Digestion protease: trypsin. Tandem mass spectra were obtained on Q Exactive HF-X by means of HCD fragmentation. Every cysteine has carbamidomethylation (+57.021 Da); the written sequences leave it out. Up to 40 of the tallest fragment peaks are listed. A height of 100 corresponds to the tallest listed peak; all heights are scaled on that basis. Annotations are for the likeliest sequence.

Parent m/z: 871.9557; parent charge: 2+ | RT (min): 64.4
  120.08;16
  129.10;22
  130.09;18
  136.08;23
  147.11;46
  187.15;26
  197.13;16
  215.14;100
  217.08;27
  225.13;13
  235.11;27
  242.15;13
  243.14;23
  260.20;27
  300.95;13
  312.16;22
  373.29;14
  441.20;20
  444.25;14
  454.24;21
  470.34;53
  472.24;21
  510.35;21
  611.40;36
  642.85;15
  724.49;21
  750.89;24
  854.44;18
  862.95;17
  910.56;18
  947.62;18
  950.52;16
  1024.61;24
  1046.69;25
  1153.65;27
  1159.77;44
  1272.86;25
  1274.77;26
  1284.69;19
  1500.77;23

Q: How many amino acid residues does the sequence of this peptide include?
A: 14 residues long.

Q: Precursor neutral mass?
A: 1741.897 Da, the result of (m/z minus 1.00728) times 2.

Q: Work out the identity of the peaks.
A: 129.10 -> y1-H2O, 130.09 -> y1-NH3, 147.11 -> y1, 215.14 -> a2, 217.08 -> int(SE), 225.13 -> b2-H2O, 243.14 -> b2, 260.20 -> y2, 312.16 -> b3-H2O, 373.29 -> y3, 441.20 -> b4-H2O, 510.35 -> y4, 611.40 -> y5, 642.85 -> y10 2+, 724.49 -> y6, 750.89 -> y12 2+, 862.95 -> parent-H2O 2+, 910.56 -> y7, 1024.61 -> y8, 1153.65 -> y9, 1284.69 -> y10, 1500.77 -> y12

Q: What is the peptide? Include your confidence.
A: EISEMENWITHLLK (prob. 0.99)

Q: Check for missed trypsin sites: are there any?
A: No missed sites.

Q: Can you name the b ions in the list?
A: b2.

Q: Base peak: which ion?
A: Ion: a2. m/z: 215.14. Corresponds to the first 2 residues (EI), charge 1+, minus CO.